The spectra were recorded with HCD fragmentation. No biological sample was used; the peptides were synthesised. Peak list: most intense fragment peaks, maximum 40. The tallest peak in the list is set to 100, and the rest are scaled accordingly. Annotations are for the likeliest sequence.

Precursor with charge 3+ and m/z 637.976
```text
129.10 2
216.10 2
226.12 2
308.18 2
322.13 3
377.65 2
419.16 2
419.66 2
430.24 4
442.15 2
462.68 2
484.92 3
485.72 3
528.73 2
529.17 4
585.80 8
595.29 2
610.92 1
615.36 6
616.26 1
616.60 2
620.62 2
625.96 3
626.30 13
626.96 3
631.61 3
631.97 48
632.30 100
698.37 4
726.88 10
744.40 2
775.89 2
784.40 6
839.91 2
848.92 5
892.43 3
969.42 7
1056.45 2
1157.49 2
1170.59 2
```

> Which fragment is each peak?
430.24 y4; 615.36 y6 +GK; 308.18 y6++; 744.40 y7 +E; 1170.59 y11; 585.80 y11++; 698.37 y13++ +PK; 726.88 y14++ +G; 784.40 y15++ +D; 848.92 y16++ +E; 892.43 y17++ +S; 595.29 y17+++; 216.10 b2 +QS; 775.89 y15-NH3++; 839.91 y16-H2O++; 442.15 b4-H2O; 631.97 precursor-H2O+++; 632.30 precursor-NH3+++

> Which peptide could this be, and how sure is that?
QSEDGPKPSNQEGKSPAR (0.99)